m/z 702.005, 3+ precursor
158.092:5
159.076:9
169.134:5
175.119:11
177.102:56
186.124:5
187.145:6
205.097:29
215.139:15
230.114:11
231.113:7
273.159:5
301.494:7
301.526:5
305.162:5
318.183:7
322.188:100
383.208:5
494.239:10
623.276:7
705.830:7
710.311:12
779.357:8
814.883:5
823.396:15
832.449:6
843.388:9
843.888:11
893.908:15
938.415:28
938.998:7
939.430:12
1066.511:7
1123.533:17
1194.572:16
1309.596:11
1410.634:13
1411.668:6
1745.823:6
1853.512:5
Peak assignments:
y1: 175.119
y2: 322.188
y4: 494.239
y5: 623.276
y6: 710.311
y7: 823.396
y8: 938.415
y9: 1066.511
y10: 1123.533
y11: 1194.572
y12: 1309.596
y13: 1410.634
y13++: 705.830
y14++: 779.357
y15++: 814.883
y16++: 843.388
y17++: 893.908
b2: 205.097
b3: 318.183
y1-NH3: 158.092
y2-NH3: 305.162
a2: 177.102
int(TG): 159.076
int(GK): 186.124
int(LT-CO): 187.145
int(LT): 215.139
int(TGA): 230.114
y16++ iso1: 843.888
Proposed sequence: GFLTGAFTDAGKDLSEGDFR, very strong
PTMs: none
Calculated monoisotopic mass: 2102.9909 Da
Matched intensity: 85%
Cleavages seen: 17 of 19
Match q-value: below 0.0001
Observed mass: 2102.993 Da
Order not shown by the fragments: G1-F2, G17-D18

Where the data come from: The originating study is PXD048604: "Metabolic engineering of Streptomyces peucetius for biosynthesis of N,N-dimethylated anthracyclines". The sample analysed here came from Streptomyces peucetius subsp. caesius. The protease used was trypsin. The instrument in this experiment was Q Exactive HF; ions were fragmented by HCD.